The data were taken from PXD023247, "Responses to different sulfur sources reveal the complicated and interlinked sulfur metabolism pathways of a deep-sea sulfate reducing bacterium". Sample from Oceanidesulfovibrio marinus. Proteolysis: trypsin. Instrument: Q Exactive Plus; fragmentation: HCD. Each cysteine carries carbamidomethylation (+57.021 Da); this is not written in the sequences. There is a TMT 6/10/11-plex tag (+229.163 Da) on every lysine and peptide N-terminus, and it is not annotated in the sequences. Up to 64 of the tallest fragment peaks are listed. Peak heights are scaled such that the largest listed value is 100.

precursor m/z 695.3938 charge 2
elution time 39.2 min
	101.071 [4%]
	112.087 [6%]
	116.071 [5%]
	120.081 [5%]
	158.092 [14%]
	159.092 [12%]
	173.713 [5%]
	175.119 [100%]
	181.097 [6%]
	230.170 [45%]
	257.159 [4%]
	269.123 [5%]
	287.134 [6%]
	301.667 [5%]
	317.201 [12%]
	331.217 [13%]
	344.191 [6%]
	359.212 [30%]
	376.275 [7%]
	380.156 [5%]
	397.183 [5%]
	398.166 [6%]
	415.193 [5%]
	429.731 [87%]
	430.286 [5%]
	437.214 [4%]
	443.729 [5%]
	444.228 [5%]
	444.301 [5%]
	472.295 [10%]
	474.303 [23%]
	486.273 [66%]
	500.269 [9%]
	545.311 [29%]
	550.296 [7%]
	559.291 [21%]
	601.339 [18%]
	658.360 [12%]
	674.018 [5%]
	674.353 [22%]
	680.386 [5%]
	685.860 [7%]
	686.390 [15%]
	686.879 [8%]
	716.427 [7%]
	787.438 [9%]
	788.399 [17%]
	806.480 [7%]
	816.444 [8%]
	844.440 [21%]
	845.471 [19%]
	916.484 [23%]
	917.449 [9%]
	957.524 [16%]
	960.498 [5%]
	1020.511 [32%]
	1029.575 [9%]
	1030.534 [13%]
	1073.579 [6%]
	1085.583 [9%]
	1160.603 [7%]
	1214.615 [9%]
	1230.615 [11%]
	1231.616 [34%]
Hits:
- SIDELELSVR, firm, 99%
Modified residues: only the fixed ones | Formula: C57[13C]4H105N14[15N]O21 | Explained intensity: 38% | Residues whose order the peaks leave open: L7-V9
Identified fragments:
175.119: y1
474.303: y4
716.427: y6
845.471: y7
960.498: y8
1073.579: y9
317.201: b1
430.286: b2
545.311: b3
674.353: b4
787.438: b5
916.484: b6
158.092: y1-NH3
257.159: y2-NH3
344.191: y3-NH3
686.390: parent-H2O 2+
686.879: parent-NH3 2+
112.087: imm R-NH3
230.170: whole tag
Likely interfering peptide: ELEGWLQER/2 at m/z 694.87, with b2 472.295, b3 601.339, b4 658.360, y6 788.399, b5 844.440, y7 917.449, b6 957.524, y8 1030.534, b7 1085.583, b8 1214.615